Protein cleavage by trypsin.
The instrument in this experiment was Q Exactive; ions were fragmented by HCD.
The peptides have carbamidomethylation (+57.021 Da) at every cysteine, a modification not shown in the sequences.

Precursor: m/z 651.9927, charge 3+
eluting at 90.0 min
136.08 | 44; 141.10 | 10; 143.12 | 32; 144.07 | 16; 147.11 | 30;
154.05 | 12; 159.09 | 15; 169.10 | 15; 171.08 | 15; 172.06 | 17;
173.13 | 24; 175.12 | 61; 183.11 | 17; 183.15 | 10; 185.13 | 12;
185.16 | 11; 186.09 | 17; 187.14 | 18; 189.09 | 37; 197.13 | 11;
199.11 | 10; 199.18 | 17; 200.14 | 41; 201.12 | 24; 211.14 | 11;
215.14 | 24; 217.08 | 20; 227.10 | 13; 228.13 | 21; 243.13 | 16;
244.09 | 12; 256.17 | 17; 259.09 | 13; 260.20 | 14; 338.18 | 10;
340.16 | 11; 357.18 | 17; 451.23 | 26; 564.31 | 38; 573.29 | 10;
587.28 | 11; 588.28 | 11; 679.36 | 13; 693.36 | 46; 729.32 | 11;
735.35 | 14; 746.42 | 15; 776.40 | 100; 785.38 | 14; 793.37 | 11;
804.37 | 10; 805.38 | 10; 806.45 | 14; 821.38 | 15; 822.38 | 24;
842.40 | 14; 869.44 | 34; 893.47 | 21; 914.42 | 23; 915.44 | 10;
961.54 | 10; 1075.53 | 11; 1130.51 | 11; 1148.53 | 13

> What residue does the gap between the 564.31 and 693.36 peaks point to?
The gap equals 129.05 and corresponds to glutamate (E), which has a residue mass of 129.04.

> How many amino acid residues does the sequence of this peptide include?
Number of residues: 16.

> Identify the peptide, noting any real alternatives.
SESIRPDEFSLEIFER
Confidence: high, 99%

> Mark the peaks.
{"y1": 175.12, "y3": 451.23, "y4": 564.31, "y5": 693.36, "y7": 893.47, "y14++": 869.44, "b2": 217.08, "b5": 573.29, "b7": 785.38, "b8": 914.42, "b10": 1148.53, "b10-H2O": 1130.51, "a2": 189.09}

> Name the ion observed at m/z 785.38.
m/z 785.38 is assigned as b7, that is, the first 7 residues (SESIRPD), charge 1+.